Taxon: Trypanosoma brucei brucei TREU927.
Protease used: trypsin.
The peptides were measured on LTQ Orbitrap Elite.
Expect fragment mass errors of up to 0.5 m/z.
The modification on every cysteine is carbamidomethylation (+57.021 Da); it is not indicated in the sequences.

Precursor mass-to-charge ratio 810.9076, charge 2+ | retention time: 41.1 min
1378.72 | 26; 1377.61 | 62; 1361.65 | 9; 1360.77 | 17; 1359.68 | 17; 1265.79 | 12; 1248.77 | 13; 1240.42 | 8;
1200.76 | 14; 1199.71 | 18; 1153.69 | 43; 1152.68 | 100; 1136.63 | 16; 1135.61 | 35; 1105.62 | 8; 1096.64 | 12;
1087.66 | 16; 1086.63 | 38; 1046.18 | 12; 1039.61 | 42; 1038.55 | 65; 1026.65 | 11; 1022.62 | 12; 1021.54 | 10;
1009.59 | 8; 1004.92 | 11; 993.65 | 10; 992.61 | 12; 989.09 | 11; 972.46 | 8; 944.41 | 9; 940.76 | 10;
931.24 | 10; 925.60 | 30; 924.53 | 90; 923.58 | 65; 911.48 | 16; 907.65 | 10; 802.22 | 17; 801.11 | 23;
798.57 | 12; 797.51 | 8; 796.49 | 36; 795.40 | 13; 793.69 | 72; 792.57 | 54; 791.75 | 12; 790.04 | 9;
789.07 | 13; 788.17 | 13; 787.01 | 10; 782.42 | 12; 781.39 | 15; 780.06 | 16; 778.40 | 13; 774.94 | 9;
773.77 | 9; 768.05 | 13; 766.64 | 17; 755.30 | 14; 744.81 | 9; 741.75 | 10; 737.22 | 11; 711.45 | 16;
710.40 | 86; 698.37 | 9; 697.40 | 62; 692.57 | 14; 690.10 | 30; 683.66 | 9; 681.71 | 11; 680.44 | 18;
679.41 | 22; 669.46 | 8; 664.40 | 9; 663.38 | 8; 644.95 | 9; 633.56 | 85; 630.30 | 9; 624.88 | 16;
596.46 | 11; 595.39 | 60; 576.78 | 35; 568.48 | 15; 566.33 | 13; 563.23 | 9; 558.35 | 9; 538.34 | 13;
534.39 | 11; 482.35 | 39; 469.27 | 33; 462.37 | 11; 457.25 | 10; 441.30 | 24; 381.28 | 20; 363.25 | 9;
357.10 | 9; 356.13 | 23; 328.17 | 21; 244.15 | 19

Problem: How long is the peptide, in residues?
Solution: Its length is 14 residues.

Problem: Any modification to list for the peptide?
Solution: Yes - cyclisation to pyroglutamate on the N-terminus.

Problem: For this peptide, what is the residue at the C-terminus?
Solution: The residue is lysine (K).

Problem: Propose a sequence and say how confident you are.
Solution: (pyro)-QMIINNDVDITHPK
Chance of being right: 0.99

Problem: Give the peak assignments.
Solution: y2 (244.15) | a3 (328.17) | b3 (356.13) | y3-H2O (363.25) | y3 (381.28) | a4 (441.30) | b4 (469.27) | y4 (482.35) | b5-NH3 (566.33) | y10^2 (576.78) | y5 (595.39) | y5 isotope (596.46) | y11^2 (633.56) | a6 (669.46) | b6-H2O (679.41) | y12^2 (690.10) | b6 (697.40) | b6 isotope (698.37) | y6 (710.40) | y6 isotope (711.45) | b7-NH3 (795.40) | b8 (911.48) | y8 (924.53) | y8 isotope (925.60) | y9-NH3 (1021.54) | y9 (1038.55) | y9 isotope (1039.61) | y10 (1152.68) | y10 isotope (1153.69) | y11 (1265.79) | b12-H2O (1359.68) | b12 (1377.61) | y12 (1378.72)

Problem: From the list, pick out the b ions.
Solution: b3, b4, b6, b8 and b12.